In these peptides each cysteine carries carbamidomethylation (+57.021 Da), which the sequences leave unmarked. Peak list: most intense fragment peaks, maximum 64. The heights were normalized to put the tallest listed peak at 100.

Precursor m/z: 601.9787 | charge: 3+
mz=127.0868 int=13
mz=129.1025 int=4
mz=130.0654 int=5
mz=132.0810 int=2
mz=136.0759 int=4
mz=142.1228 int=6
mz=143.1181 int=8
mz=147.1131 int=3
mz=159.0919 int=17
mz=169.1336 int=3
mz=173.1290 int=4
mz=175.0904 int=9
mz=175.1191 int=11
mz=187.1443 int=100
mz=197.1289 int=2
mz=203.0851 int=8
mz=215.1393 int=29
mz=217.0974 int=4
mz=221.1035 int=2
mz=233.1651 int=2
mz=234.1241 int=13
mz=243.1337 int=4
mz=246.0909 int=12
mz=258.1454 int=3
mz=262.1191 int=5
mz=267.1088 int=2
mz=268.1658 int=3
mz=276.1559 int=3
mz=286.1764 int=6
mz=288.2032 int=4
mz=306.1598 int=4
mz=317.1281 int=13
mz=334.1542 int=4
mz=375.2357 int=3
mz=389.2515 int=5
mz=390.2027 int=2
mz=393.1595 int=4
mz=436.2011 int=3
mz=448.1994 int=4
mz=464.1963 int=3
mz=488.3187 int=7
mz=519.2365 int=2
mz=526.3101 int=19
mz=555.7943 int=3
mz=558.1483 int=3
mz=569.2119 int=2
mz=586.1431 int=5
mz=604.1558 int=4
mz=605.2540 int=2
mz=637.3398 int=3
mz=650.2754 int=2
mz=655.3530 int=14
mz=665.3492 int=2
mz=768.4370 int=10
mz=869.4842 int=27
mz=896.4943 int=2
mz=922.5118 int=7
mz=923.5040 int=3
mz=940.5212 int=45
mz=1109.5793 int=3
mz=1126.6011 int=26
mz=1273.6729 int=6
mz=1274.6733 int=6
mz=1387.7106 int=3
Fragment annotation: 175.1191 y1 | 288.2032 y2 | 389.2515 y3 | 526.3101 y4 | 655.3530 y5 | 768.4370 y6 | 869.4842 y7 | 940.5212 y8 | 1126.6011 y9 | 1273.6729 y10 | 637.3398 y10++ | 1387.7106 y11 | 215.1393 b2 | 286.1764 b3 | 922.5118 y8-H2O | 923.5040 y8-NH3 | 1109.5793 y9-NH3 | 197.1289 b2-H2O | 268.1658 b3-H2O | 187.1443 a2 | 175.0904 internal-AM-CO | 203.0851 internal-AM | 234.1241 internal-NF-CO | 243.1337 internal-IE | 246.0909 internal-MN | 262.1191 internal-NF | 267.1088 internal-EH | 306.1598 internal-FW-CO | 317.1281 internal-AMN | 334.1542 internal-FW | 393.1595 internal-MNF | 448.1994 internal-NFW | 464.1963 internal-AMNF | 519.2365 internal-NFWA | 159.0919 immonium W | 1274.6733 y10 isotope
Putative peptide: TLAMNFWATIEHTLR, very high
Theoretical neutral mass: 1802.9138 Da; Precursor error: +0.3 ppm; Bond coverage: 13 of 14; Measured neutral mass: 1802.914 Da; Order taken from the database: T1-L2

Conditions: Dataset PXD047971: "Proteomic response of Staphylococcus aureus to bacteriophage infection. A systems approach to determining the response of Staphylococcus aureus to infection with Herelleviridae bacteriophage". Biological source: Staphylococcus aureus. Conditions of this sample: strain: SA191REV (sequence type 239); material: cells; medium: LB. Digested with trypsin. Mass spectrometer: Q Exactive HF.